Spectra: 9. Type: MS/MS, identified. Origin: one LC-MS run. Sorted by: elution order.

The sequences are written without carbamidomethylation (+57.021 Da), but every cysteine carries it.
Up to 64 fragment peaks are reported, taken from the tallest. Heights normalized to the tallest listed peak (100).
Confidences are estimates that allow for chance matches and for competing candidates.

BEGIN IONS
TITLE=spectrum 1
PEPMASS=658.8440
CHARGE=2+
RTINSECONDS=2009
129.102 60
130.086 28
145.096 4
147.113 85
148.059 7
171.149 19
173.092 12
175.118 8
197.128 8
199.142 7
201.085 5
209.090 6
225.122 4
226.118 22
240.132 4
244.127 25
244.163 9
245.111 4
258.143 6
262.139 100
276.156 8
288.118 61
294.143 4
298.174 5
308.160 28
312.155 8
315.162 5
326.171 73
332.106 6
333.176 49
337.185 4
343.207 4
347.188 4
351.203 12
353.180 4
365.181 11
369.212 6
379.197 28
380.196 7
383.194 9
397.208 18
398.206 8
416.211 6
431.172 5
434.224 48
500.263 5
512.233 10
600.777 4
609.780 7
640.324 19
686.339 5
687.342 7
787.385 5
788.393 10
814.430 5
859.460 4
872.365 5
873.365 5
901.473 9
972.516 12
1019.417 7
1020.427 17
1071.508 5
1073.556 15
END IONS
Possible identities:
1) DKTASTIQEPAR	high, 90%
Precursor error: +0.2 ppm | Share of listed intensity explained: 11% | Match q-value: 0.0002
Fragment ions: b2 244.127, b2-H2O 226.118, y10 1073.556, y9 972.516, y8 901.473, y1 175.118, b4-H2O 398.206, b4 416.211, y7 814.430, y3 343.207

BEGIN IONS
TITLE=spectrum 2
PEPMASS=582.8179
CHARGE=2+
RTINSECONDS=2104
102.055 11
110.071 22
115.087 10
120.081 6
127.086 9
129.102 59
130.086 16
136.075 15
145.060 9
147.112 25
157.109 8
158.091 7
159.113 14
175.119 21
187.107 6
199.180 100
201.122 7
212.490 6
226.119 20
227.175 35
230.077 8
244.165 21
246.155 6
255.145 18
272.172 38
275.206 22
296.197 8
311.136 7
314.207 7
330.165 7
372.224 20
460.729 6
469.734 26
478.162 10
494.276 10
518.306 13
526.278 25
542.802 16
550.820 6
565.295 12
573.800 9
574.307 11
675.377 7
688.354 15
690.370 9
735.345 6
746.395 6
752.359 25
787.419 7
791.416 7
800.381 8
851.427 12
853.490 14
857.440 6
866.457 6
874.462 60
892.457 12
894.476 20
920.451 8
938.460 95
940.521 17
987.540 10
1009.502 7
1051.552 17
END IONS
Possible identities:
1) ILSVNM[Oxidation]TDKK	very high, 99%
Precursor error: -0.7 ppm | Share of listed intensity explained: 59% | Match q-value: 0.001
Fragment ions: a2 199.180, y8 938.460, y8-CH4SO 874.462, y1-H2O 129.102, b2 227.175, y8++ 469.734, y9++ 526.278, y1 147.112, y6 752.359, y2 275.206, y3-H2O 372.224, y9 1051.552, y1-NH3 130.086, internal SV-CO 159.113, y7 851.427, prec-NH3++ 574.307, internal NM[Oxidation]TD 478.162, y9-CH4SO 987.540, y9-CH4SO++ 494.276, b3-H2O 296.197, y8-H2O 920.451, b3 314.207, internal LS 201.122, internal SV 187.107, prec-CH4SO++ 550.820, y8-H2O++ 460.729

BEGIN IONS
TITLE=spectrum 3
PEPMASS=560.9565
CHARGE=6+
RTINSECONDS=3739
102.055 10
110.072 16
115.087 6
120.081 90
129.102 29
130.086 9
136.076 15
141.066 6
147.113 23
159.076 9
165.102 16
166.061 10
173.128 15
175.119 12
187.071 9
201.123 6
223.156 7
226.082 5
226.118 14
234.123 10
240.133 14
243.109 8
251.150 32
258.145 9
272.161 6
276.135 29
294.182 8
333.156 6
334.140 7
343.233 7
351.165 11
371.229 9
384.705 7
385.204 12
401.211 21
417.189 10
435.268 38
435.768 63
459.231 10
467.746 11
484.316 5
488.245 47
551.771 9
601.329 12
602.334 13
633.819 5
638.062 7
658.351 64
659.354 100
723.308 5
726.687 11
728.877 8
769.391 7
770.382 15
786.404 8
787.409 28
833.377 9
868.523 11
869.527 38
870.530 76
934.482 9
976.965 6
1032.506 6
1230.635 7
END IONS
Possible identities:
1) VSALIESLNQKPQSTGDHPQPTDTTHTTTKK	high, 90%
Precursor error: -0.1 ppm | Share of listed intensity explained: 14% | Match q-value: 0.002
Fragment ions: y1-H2O 129.102, y1 147.113, imm(H) 110.072, b3-H2O 240.133, y20+++ 726.687, imm(E) 102.055, y1-NH3 130.086, b3 258.145, b4 371.229, y11 1230.635, y21+++ 769.391, a4 343.233, y18++ 976.965, b5 484.316
Likely also present: ADFQGISPER [z=2] - y1 175.119, b2 187.071, b3 334.140, y3 401.211, y4 488.245, y5 601.329, y6 658.351

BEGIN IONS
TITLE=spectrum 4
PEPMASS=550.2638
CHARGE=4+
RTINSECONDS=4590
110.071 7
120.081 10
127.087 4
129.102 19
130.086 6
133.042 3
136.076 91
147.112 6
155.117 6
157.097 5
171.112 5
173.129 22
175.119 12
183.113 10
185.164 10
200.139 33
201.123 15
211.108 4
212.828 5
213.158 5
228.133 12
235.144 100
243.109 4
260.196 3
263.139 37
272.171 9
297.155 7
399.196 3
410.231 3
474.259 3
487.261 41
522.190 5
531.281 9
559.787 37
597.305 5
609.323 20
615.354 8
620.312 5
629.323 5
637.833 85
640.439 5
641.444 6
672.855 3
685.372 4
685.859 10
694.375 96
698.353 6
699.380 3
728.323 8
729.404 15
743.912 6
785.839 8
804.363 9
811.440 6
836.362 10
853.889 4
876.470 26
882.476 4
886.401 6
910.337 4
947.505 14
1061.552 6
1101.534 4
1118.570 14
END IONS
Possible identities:
1) NLSLVTDCM[Oxidation]EHALTSTHPR	high, 90%
Precursor error: +0.2 ppm | Share of listed intensity explained: 16% | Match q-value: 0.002
Fragment ions: a2 200.139, b2 228.133, y1 175.119, y14++ 836.362, y2 272.171, y14-CH4SO++ 804.363, y13++ 785.839, y12++ 728.323, imm(H) 110.071, b3-H2O 297.155, y6 698.353, b8-NH3 886.401, y7 811.440, y5 597.305, y8 882.476, b2-NH3 211.108, imm(C(cam)) 133.042
Likely also present: YVIGVGNAFNKPQSR [z=3] - b2 263.139, y4 487.261, y5 615.354, y7 876.470, y8 947.505, y10 1118.570

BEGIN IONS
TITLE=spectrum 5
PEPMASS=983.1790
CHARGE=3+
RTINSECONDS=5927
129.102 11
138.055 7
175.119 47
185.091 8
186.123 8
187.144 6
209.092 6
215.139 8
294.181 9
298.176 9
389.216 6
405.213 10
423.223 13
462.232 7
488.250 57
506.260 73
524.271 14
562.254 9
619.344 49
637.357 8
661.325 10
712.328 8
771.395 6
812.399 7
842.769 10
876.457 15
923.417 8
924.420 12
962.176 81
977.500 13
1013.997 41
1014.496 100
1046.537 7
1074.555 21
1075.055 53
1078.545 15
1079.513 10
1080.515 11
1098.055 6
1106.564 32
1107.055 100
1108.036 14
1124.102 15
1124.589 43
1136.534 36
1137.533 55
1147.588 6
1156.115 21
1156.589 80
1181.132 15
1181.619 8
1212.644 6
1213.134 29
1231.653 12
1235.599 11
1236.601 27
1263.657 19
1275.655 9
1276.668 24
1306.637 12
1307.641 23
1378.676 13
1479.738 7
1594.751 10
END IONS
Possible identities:
1) [Gln->pyro-Glu]-QPITTIVGKPIEVQM[Oxidation]TPQPSREEVDR	high, 90%
Precursor error: +1.1 ppm | Share of listed intensity explained: 26% | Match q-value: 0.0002
Fragment ions: b5-H2O 506.260, b6-H2O 619.344, y1 175.119, y17++ 1013.997, y19++ 1106.564, y19-CH4SO++ 1074.555, b5 524.271, b4 423.223, b25-NH3++ 1378.676, prec-NH3+++ 977.500, b4-H2O 405.213, a3 294.181, b6 637.357, b2 209.092, y21++ 1212.644, y3 389.216, y20-NH3++ 1147.588, y19-NH3++ 1098.055

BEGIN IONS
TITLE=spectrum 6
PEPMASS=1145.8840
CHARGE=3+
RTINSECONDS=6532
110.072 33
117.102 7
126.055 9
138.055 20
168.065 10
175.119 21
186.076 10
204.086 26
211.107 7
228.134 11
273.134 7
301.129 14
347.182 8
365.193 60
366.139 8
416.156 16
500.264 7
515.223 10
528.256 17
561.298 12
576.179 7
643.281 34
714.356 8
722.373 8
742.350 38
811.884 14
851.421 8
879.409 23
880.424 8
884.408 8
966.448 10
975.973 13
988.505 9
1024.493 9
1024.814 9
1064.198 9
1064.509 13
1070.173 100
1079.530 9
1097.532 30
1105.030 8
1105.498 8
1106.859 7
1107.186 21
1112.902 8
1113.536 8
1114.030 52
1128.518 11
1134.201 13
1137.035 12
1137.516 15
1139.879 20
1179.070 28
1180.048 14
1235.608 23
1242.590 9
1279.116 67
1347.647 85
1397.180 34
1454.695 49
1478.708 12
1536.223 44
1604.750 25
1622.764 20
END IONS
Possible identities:
1) VQHYDVHSLYGWSQTRPTYEAVQEVTGER	very high, 99%
Precursor error: +0.6 ppm | Share of listed intensity explained: 73% | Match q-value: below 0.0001
Fragment ions: y27+++ 1070.173, y23++ 1347.647, y22++ 1279.116, b3 365.193, y25++ 1454.695, y26++ 1536.223, b6 742.350, b5 643.281, y24++ 1397.180, imm(H) 110.072, y19++ 1097.532, y20++ 1179.070, y27++ 1604.750, y21++ 1235.608, b7 879.409, y1 175.119, b28-NH3++ 1622.764, prec-H2O+++ 1139.879, b4 528.256, internal HYD 416.156, internal HY 301.129, y17++ 975.973, y13 1478.708, y5 561.298, b2 228.134, b8 966.448, internal HYDV 515.223, b10 1242.590, y9 988.505, b9 1079.530, y26+++ 1024.493, b3-H2O 347.182, a7 851.421, a6 714.356, a4 500.264, b2-NH3 211.107, internal HY-CO 273.134

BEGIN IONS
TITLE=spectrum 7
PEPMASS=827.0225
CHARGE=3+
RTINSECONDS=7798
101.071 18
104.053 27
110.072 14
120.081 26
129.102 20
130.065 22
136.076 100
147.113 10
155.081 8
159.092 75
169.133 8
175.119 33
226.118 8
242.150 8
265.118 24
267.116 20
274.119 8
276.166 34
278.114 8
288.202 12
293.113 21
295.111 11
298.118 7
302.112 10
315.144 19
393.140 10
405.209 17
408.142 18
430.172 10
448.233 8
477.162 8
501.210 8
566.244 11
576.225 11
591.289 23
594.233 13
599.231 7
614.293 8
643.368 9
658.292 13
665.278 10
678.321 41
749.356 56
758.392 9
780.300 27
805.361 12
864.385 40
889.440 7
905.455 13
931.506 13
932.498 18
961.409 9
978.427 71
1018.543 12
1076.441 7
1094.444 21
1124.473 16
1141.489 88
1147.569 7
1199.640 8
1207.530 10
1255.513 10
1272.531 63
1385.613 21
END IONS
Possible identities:
1) YEDSVADWQIMYNDASWETR	very high, 99%
Precursor error: +0.9 ppm | Share of listed intensity explained: 77% | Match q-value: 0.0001
Fragment ions: imm(Y) 136.076, y9 1141.489, imm(W) 159.092, y8 978.427, y10 1272.531, y6 749.356, y5 678.321, y7 864.385, y2 276.166, y1 175.119, imm(M) 104.053, b7 780.300, a2 265.118, y4 591.289, y11 1385.613, b2 293.113, b9 1094.444, internal MY-CO 267.116, internal WQ 315.144, b3 408.142, imm(Q) 101.071, y3 405.209, y9-NH3 1124.473, internal MY 295.111, b5-H2O 576.225, y10-NH3 1255.513, internal DW 302.112, internal DWQ 430.172, b6 665.278, internal YND 393.140, b10 1207.530, y8-NH3 961.409, internal ADWQ 501.210, b4-H2O 477.162, internal QI 242.150, internal SW 274.119, internal YN 278.114, b9-H2O 1076.441

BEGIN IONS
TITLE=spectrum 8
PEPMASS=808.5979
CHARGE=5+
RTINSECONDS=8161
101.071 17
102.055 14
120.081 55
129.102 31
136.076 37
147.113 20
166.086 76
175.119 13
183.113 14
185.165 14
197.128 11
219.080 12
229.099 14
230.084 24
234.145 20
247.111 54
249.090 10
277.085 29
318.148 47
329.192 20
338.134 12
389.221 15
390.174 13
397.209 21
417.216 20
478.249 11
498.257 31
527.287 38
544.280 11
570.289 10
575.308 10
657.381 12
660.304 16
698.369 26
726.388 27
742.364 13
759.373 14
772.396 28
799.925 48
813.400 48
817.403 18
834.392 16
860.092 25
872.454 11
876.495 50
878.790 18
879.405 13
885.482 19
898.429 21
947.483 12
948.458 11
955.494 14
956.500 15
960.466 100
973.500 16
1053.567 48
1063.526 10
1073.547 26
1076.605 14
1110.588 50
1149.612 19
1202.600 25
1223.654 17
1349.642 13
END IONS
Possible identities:
1) VM[Oxidation]AVDALASSHPLSSPADEIKTPDQIM[Oxidation]ELFDSITYSK	high, 90%
Precursor error: +1.0 ppm | Share of listed intensity explained: 43% | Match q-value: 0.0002
Fragment ions: y8 960.466, imm(F) 120.081, b2 247.111, y7 813.400, b3 318.148, imm(Y) 136.076, y4 498.257, y1-H2O 129.102, y9 1073.547, y6 698.369, y10 1202.600, y3 397.209, y2 234.145, b4 417.216, y1 147.113, imm(Q) 101.071, a4 389.221, imm(E) 102.055, b2-H2O 229.099, y35^5 759.373, b2-CH4SO 183.113, y11 1349.642

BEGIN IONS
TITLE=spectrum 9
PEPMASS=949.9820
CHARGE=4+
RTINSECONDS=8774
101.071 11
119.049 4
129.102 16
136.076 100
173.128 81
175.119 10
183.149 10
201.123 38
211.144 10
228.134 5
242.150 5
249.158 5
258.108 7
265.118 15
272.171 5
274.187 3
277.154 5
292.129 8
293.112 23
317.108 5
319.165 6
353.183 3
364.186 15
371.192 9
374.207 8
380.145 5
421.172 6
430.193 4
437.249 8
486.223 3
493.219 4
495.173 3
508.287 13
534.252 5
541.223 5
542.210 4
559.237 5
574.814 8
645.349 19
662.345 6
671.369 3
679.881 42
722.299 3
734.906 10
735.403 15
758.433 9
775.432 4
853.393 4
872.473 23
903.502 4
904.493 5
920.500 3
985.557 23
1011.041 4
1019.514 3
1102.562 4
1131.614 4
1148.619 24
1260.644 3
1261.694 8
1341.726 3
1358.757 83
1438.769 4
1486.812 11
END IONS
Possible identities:
1) SLYESDNLEQDLEKLYQELQPLYLNLHAYVR	high, 90%
Precursor error: -0.2 ppm | Share of listed intensity explained: 86% | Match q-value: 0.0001
Fragment ions: imm(Y) 136.076, y11 1358.757, a2 173.128, y11++ 679.881, b2 201.123, y9 1148.619, y8 985.557, y7 872.473, internal YE 293.112, y5 645.349, y12-NH3++ 735.403, internal YE-CO 265.118, b3 364.186, y4 508.287, y12 1486.812, imm(Q) 101.071, internal PL 211.144, internal PL-CO 183.149, y1 175.119, y6 758.433, internal LEQ 371.192, y10 1261.694, y3 437.249, internal YQ 292.129, y9++ 574.814, internal PLY 374.207, internal EQ 258.108, internal YQE 421.172, internal LYQE 534.252, internal LQ 242.150, internal LY 277.154, internal LY-CO 249.158, internal SDN 317.108, internal YES 380.145, internal NL 228.134, internal SDNL 430.193, y2 274.187, y11-NH3 1341.726, internal LEQ-H2O 353.183, y11-NH3++ 671.369, internal YESD 495.173

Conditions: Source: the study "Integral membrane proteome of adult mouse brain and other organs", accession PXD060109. Source species: Mus musculus. Digestion: trypsin.